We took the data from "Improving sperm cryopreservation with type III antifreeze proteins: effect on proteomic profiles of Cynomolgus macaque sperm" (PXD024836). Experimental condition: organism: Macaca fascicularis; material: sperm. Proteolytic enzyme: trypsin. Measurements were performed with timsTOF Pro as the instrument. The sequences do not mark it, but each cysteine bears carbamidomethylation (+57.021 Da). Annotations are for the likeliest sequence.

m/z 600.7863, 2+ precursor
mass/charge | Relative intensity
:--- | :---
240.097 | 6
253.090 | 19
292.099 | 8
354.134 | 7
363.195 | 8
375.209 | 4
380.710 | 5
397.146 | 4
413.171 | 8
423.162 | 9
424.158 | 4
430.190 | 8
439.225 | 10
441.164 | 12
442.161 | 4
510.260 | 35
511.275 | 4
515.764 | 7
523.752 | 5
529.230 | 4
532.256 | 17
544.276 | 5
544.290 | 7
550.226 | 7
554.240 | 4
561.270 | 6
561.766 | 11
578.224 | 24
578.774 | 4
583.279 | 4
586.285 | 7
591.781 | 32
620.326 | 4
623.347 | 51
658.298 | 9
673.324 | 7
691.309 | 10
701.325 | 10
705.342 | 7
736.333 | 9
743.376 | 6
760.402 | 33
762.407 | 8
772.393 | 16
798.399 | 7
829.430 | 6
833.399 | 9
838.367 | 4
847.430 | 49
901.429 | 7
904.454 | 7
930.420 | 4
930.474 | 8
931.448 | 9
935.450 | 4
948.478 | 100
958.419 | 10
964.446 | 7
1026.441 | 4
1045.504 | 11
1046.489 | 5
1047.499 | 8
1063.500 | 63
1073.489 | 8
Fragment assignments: y3 +TSR 363.20, y4 +F 510.26, y5 +I 623.35, y6 +H 760.40, y7 +S 847.43, y8 +T 948.48, y9 +D 1063.50, y9++ 532.26, b2 +HD 253.09, b3 +T 354.13, b4 +S 441.16, b5 +H 578.22, b6 +I 691.31, b7 +F 838.37, b9 +TS 1026.44, y6-NH3 743.38, y7-H2O 829.43, y8-H2O 930.47, y8-NH3 931.45, y9-H2O 1045.50, b4-H2O 423.16, a4 413.17, a5 550.23, prec-H2O++ 591.78, internal-TSHI 439.23
First choice: HDTSHIFTSR (prob. 0.99)
Elemental formula: C51H77N17O17
Calculated monoisotopic mass: 1199.5683 Da
Precursor error: -8.6 ppm
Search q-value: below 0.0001